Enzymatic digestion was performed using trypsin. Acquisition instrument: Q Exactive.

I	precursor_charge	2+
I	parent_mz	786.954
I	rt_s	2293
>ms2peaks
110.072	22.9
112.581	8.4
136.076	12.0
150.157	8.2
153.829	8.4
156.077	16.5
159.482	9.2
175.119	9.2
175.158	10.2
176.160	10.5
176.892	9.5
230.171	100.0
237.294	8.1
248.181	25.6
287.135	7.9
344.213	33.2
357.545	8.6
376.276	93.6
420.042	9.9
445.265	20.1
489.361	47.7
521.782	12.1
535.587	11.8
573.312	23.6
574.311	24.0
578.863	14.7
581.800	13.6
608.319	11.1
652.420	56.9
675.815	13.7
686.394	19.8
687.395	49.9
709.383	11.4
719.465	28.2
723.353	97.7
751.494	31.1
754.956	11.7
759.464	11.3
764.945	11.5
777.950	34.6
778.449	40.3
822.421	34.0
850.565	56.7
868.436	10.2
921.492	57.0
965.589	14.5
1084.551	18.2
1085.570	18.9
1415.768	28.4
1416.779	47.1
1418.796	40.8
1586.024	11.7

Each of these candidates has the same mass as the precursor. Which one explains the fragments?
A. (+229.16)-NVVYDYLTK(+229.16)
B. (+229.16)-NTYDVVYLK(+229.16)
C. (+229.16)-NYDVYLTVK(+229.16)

(+229.16)-NTYDVVYLK(+229.16) (B). Tally of matched b and y ions: 2 for A, 13 for B and 2 for C.

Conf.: 99%
Peak labels: {"136.076": "imm Y", "230.171": "tag ion", "344.213": "b1", "376.276": "y1", "445.265": "b2", "489.361": "y2", "608.319": "b3", "652.420": "y3", "723.353": "b4", "751.494": "y4", "777.950": "precursor-H2O++", "778.449": "precursor-NH3++", "822.421": "b5", "850.565": "y5", "921.492": "b6", "965.589": "y6", "1084.551": "b7"}